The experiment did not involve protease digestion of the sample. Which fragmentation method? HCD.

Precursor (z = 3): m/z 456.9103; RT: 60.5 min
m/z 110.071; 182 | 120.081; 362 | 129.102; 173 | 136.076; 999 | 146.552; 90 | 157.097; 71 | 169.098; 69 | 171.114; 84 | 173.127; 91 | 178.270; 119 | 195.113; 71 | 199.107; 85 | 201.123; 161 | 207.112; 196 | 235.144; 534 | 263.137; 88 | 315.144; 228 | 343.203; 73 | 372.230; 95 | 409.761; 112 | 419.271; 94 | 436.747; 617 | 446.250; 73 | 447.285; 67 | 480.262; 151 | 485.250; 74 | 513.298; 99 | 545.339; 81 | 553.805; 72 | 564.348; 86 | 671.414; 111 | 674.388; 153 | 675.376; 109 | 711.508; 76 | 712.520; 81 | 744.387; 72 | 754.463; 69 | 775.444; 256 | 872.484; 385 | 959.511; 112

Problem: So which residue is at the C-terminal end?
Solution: That is lysine (K).

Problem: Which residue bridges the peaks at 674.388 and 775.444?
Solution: Difference 101.056, in line with threonine (T) (residue mass 101.048).

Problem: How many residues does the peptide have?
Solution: Residues: 11.

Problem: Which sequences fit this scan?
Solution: {"YVFSPTEELRK": "very high, 99%"}

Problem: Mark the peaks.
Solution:
m/z 136.076: immonium Y
m/z 436.747: y7(2+)
m/z 235.144: a2
m/z 872.484: y7
m/z 120.081: immonium F
m/z 775.444: y6
m/z 129.102: y1-H2O
m/z 674.388: y5
m/z 480.262: y8(2+)
m/z 959.511: y8
m/z 263.137: b2
m/z 199.107: int. PT
m/z 171.114: int. PT-CO
m/z 545.339: y4
m/z 553.805: y9(2+)

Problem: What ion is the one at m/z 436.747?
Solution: The m/z 436.747 peak is y7(2+), meaning the last 7 residues (PTEELRK), charge 2+.

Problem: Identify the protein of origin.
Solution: Tyrosine-protein kinase BTK (BTK, Q06187), residues 112 to 122.

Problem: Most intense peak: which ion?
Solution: At m/z 136.076 the ion is immonium Y, which denotes the immonium ion of tyrosine.